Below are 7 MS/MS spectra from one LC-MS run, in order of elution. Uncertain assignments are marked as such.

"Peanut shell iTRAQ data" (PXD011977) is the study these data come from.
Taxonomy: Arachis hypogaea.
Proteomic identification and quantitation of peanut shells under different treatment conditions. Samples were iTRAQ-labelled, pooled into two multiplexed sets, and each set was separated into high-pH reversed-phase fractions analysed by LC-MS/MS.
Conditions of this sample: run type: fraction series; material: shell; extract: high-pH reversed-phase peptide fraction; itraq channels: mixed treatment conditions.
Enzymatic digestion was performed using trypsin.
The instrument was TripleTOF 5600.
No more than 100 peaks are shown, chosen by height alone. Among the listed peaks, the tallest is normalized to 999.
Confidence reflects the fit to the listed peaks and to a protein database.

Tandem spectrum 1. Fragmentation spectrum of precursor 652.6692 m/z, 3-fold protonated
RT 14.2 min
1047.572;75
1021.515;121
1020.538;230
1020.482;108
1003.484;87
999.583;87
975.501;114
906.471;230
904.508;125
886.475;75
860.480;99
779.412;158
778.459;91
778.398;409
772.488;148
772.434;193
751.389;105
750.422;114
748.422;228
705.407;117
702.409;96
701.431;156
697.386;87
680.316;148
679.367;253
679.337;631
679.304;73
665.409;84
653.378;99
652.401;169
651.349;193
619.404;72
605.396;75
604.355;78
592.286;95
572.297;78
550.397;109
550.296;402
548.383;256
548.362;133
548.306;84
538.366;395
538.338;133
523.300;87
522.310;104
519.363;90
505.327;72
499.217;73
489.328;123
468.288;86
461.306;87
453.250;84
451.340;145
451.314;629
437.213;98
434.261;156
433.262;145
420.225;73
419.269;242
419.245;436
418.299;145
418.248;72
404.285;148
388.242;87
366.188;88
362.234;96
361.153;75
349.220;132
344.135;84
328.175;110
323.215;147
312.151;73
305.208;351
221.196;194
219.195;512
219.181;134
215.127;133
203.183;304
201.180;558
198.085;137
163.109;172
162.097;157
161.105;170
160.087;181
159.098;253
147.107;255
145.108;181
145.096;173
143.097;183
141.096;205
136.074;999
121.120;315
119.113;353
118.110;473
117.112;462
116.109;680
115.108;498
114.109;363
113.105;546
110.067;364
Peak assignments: 451.314 -> y_1 +K(itraq8); 772.434 -> y_4 +AYS; 550.296 -> b_2 +(itraq8)-NM; 679.337 -> b_3 +E; 778.398 -> b_4 +V; 906.471 -> b_5 +Q; 1003.484 -> b_6-NH3; 522.310 -> a_2; 136.074 -> immonium Y; 113.105 -> reporter ion; 114.109 -> reporter ion; 115.108 -> reporter ion; 116.109 -> reporter ion; 117.112 -> reporter ion; 118.110 -> reporter ion; 119.113 -> reporter ion; 121.120 -> reporter ion
Ranked matches:
- (itraq8)-NMEVQNYAYSK(itraq8) at M+1 [fairly high, 90%]
Observed mass: 1954.986 Da (M+1 peak) | Residues the ladder does not order: N1-M2, N6-Y7, A8-S10

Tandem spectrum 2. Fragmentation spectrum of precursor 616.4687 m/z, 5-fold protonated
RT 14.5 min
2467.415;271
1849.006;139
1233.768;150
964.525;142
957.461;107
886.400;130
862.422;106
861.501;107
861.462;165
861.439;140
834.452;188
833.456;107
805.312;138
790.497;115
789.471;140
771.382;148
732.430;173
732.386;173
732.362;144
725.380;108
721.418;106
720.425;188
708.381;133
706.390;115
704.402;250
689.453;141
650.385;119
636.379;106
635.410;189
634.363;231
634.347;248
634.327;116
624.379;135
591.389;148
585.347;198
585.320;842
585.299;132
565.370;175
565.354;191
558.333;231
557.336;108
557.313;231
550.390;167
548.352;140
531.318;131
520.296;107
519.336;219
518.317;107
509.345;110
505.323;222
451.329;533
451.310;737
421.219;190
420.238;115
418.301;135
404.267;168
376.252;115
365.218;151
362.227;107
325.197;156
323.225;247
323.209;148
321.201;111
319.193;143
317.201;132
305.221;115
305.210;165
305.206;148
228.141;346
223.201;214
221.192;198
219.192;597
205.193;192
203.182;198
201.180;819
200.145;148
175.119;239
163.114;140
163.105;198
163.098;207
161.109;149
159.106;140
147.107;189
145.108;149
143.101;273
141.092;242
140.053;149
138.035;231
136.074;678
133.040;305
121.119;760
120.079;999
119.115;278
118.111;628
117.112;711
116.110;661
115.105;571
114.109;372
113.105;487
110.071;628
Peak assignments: 451.310 -> y_1 +K(itraq8); 565.354 -> y_2 +N; 725.380 -> y_3 +C(cam); 964.525 -> y_6 +PAA; 228.141 -> b_2 +RA; 325.197 -> b_3 +P; 163.105 -> b_3^2; 585.320 -> b_5 +PY; 732.386 -> b_6 +F; 861.439 -> b_7 +E; 110.071 -> immonium H; 136.074 -> immonium Y; 305.210 -> tag ion; 113.105 -> reporter ion; 114.109 -> reporter ion; 115.105 -> reporter ion; 116.110 -> reporter ion; 117.112 -> reporter ion; 118.111 -> reporter ion; 119.115 -> reporter ion; 121.119 -> reporter ion
Ranked matches:
- RAPPYFEC(cam)TC(cam)GDTFDHC(cam)PAAC(cam)NK(itraq8) [medium, 80%]
Observed mass: 3077.307 Da

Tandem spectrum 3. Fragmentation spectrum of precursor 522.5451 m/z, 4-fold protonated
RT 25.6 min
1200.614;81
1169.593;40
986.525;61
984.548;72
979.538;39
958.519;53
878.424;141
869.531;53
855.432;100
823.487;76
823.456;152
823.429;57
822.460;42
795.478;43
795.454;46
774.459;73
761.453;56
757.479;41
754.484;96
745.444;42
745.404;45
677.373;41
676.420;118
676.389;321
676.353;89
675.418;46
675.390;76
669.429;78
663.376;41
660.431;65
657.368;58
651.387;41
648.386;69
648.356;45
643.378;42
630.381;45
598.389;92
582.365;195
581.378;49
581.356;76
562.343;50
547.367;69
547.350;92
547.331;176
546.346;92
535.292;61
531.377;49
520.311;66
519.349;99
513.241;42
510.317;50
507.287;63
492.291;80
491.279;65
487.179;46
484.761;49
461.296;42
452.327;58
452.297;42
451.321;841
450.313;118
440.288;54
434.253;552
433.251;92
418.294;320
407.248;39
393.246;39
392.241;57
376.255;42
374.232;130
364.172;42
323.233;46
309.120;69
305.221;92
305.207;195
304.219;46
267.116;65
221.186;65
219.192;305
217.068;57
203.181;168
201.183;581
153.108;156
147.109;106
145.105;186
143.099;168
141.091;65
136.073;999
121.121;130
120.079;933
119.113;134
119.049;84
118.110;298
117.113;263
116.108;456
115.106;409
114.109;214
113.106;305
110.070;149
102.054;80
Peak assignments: 451.321 -> y_1 +K(itraq8); 304.219 -> y_2^2 +R; 754.484 -> y_3 +F; 869.531 -> y_4 +D; 492.291 -> y_5^2 +N; 418.294 -> b_1 +(itraq8)-L; 531.377 -> b_2 +I; 660.431 -> b_3 +E; 774.459 -> b_4 +N; 648.356 -> y_8-NH3^2; 113.106 -> reporter ion; 114.109 -> reporter ion; 115.106 -> reporter ion; 116.108 -> reporter ion; 117.113 -> reporter ion; 118.110 -> reporter ion; 119.113 -> reporter ion; 121.121 -> reporter ion; 452.327 -> y_1 13C
Ranked matches:
- (itraq8)-LIENLSENDFRK(itraq8) at M+1 [low, 45%]
- (itraq8)-LIENLSEN(deam)DFRK(itraq8) [low, 40%]
The 1 Da shift has two readings: isotope or deamidation.
Observed mass: 2086.151 Da (M+1 peak)

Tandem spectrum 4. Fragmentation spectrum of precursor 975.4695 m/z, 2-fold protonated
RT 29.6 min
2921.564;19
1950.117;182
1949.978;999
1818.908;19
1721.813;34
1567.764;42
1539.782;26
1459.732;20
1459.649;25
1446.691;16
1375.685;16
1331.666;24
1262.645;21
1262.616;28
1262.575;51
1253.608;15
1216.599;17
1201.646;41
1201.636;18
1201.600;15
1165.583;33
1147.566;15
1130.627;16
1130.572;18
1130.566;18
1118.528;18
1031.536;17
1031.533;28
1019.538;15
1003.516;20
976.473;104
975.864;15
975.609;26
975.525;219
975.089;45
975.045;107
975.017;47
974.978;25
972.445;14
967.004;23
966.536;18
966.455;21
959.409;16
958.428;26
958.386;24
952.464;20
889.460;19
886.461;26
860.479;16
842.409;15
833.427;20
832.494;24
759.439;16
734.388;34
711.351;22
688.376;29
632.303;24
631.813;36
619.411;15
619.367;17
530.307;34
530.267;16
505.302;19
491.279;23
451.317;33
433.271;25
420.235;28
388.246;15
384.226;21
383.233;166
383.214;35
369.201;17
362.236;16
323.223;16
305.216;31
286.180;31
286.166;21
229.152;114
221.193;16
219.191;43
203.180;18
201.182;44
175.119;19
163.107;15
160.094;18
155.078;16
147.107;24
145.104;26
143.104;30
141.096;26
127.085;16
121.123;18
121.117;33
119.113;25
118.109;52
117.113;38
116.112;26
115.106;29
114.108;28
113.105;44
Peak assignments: 229.152 -> y_2 +PL; 286.180 -> y_3 +G; 383.233 -> y_4 +P; 530.307 -> y_5 +F; 688.376 -> y_7 +GT; 1216.599 -> y_11; 734.388 -> b_3 +(itraq8)-WNE; 1262.616 -> b_7; 631.813 -> b_7^2; 1567.764 -> b_10 +GTF; 1721.813 -> b_12 +PG; 1818.908 -> b_13 +P; 1130.566 -> b_6-NH3; 1949.978 -> precursor; 305.216 -> tag ion; 113.105 -> reporter ion; 114.108 -> reporter ion; 115.106 -> reporter ion; 116.112 -> reporter ion; 117.113 -> reporter ion; 118.109 -> reporter ion; 119.113 -> reporter ion; 121.117 -> reporter ion
Ranked matches:
- (itraq8)-WNEQREN(deam)GTFPGPL [medium, 80%]
- (itraq8)-WNEQ(deam)RENGTFPGPL [very low, 20%]
The doubt is over which residue is modified.
Observed mass: 1948.924 Da

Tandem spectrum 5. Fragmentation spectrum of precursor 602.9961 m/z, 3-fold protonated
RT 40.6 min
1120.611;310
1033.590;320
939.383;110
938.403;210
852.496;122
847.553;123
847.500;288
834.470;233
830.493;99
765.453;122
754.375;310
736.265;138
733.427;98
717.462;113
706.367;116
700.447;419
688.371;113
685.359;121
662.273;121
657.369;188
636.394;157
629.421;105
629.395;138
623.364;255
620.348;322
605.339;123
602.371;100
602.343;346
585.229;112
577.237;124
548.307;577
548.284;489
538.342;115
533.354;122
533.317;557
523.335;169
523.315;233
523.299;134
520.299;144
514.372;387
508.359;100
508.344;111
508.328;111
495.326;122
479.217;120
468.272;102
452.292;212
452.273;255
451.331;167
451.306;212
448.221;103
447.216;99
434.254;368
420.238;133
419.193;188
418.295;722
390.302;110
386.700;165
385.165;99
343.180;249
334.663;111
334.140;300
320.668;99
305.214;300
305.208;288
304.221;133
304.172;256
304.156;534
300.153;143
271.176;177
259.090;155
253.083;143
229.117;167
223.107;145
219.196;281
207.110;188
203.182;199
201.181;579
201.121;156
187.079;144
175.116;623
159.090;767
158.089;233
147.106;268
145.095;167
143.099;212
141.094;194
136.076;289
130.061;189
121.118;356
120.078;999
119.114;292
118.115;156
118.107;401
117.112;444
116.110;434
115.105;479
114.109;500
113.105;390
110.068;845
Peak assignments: 175.116 -> y_1 +R; 514.372 -> y_4 +LLL; 629.395 -> y_5 +D; 700.447 -> y_6 +A; 847.500 -> y_7 +F; 1033.590 -> y_8 +W; 1120.611 -> y_9 +S; 434.254 -> b_1 +(itraq8)-E; 548.307 -> b_2 +N; 685.359 -> b_3 +H; 343.180 -> b_3^2; 386.700 -> b_4^2 +S; 271.176 -> y_2-NH3; 830.493 -> y_7-NH3; 620.348 -> y_10-H2O^2; 334.663 -> b_3-NH3^2; 754.375 -> b_4-H2O; 520.299 -> a_2; 657.369 -> a_3; 300.153 -> int(ADL); 334.140 -> int(FAD); 159.090 -> immonium W; 305.214 -> tag ion; 113.105 -> reporter ion; 114.109 -> reporter ion; 115.105 -> reporter ion; 116.110 -> reporter ion; 117.112 -> reporter ion; 118.107 -> reporter ion; 118.115 -> reporter ion; 119.114 -> reporter ion; 121.118 -> reporter ion
Ranked matches:
- (itraq8)-ENHSWFADLLLR at M+2 [high, 99%]
Observed mass: 1805.966 Da (M+2 peak) | Residues the ladder does not order: none

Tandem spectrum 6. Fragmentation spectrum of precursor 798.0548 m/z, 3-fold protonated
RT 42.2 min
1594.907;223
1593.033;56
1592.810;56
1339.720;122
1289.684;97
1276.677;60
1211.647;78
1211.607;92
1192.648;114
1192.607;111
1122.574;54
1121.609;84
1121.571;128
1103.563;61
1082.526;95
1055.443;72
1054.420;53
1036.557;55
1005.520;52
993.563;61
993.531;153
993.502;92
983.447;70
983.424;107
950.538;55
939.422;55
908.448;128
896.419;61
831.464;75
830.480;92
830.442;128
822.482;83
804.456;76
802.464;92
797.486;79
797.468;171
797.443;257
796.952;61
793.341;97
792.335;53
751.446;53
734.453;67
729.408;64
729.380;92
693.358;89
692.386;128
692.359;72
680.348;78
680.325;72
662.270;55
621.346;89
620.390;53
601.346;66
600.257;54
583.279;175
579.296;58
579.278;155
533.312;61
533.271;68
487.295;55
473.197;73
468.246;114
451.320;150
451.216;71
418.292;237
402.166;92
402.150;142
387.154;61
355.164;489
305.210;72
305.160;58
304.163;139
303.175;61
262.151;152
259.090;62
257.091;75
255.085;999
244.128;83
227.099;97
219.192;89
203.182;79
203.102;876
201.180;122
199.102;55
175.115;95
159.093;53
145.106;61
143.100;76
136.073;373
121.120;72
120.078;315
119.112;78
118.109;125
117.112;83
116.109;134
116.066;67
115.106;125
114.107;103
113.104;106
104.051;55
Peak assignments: 262.151 -> y_2 +SR; 533.271 -> y_5 +VGD; 680.348 -> y_6 +F; 896.419 -> y_8 +TD; 983.447 -> y_9 +S; 1082.526 -> y_10 +V; 418.292 -> b_1 +(itraq8)-I; 1211.607 -> b_8; 136.073 -> immonium Y; 113.104 -> reporter ion; 114.107 -> reporter ion; 115.106 -> reporter ion; 116.109 -> reporter ion; 117.112 -> reporter ion; 118.109 -> reporter ion; 119.112 -> reporter ion; 121.120 -> reporter ion
Ranked matches:
- (itraq8)-ILGYTEDDVVSTDFVGDSR [medium, 80%]
Observed mass: 2391.143 Da

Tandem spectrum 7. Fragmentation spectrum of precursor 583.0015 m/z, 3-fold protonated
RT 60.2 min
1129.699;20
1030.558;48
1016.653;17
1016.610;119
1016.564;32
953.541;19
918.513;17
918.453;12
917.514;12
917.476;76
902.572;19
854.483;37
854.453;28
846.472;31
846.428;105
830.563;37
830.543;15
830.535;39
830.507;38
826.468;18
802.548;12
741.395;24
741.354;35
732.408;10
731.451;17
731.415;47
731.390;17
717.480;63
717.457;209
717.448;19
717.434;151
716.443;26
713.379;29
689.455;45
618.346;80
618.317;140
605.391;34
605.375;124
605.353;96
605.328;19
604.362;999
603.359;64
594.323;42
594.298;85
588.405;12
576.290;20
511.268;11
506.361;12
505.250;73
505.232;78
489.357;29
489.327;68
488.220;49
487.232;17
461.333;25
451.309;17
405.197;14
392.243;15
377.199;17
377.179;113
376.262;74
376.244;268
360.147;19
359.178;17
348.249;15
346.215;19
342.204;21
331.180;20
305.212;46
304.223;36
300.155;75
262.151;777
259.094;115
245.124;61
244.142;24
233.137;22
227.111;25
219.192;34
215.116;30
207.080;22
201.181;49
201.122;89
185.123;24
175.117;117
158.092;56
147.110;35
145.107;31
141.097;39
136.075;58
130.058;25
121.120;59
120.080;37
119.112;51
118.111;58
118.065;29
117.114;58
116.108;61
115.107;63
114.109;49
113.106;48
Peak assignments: 175.117 -> y_1 +R; 262.151 -> y_2 +S; 377.179 -> y_3 +N(deam); 505.232 -> y_4 +Q; 618.317 -> y_5 +L; 731.415 -> y_6 +I; 846.428 -> y_7 +D; 917.476 -> y_8 +A; 1030.558 -> y_9 +L; 376.244 -> b_1 +(itraq8)-A; 489.327 -> b_2 +L; 604.362 -> b_3 +D; 717.434 -> b_4 +I; 830.535 -> b_5 +L; 1016.610 -> b_7 +AD; 1129.699 -> b_8 +I; 158.092 -> y_1-NH3; 244.142 -> y_2-H2O; 245.124 -> y_2-NH3; 360.147 -> y_3-NH3; 487.232 -> y_4-H2O; 488.220 -> y_4-NH3; 348.249 -> a_1; 461.333 -> a_2; 689.455 -> a_4; 300.155 -> int(LAD); 342.204 -> int(LDI); 305.212 -> tag ion; 113.106 -> reporter ion; 114.109 -> reporter ion; 115.107 -> reporter ion; 116.108 -> reporter ion; 117.114 -> reporter ion; 118.111 -> reporter ion; 119.112 -> reporter ion; 121.120 -> reporter ion
Ranked matches:
- (itraq8)-ALDILADILQN(deam)SR [high, 99%]
Observed mass: 1745.983 Da | Residues the ladder does not order: none